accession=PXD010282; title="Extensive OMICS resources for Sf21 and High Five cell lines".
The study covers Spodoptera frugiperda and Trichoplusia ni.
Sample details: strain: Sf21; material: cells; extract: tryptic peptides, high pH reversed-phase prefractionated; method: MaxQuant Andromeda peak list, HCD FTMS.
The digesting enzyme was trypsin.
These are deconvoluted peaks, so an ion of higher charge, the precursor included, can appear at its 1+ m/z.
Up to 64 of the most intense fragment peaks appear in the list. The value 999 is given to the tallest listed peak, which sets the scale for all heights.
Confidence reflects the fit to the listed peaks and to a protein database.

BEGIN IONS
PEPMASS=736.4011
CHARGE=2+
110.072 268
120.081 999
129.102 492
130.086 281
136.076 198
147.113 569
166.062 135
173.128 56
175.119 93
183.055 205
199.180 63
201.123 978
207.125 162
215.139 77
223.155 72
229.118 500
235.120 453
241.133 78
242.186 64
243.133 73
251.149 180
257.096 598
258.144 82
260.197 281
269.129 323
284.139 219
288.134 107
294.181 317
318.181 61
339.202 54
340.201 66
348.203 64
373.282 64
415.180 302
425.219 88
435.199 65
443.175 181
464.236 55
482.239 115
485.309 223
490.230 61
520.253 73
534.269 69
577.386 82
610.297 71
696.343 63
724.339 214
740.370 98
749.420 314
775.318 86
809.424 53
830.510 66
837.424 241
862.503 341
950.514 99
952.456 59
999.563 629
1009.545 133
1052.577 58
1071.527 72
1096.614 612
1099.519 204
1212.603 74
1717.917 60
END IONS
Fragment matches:
- y1, 147.113
- y2, 260.197
- y3, 373.282
- y7, 749.420
- y8, 862.503
- y9, 999.563
- y10, 1096.614
- b2, 229.118
- b5, 610.297
- b9, 952.456
- b10, 1099.519
- b11, 1212.603
- y1-H2O, 129.102
- y1-NH3, 130.086
- y2-H2O, 242.186
- a2, 201.123
- a10, 1071.527
- internal PH-CO, 207.125
- internal HL-CO, 223.155
- internal PH, 235.120
- internal HL, 251.149
- internal GFI, 318.181
- internal PHL, 348.203
- internal PHLGD, 520.253
- imm. H, 110.072
- imm. F, 120.081
Best candidate: DIFPHLGDGFILK (firm)
Mods: none; Elemental formula: C71H106N16O18; Precursor error: +0.4 ppm; Intensity explained: 61%; Bond coverage: 9 of 12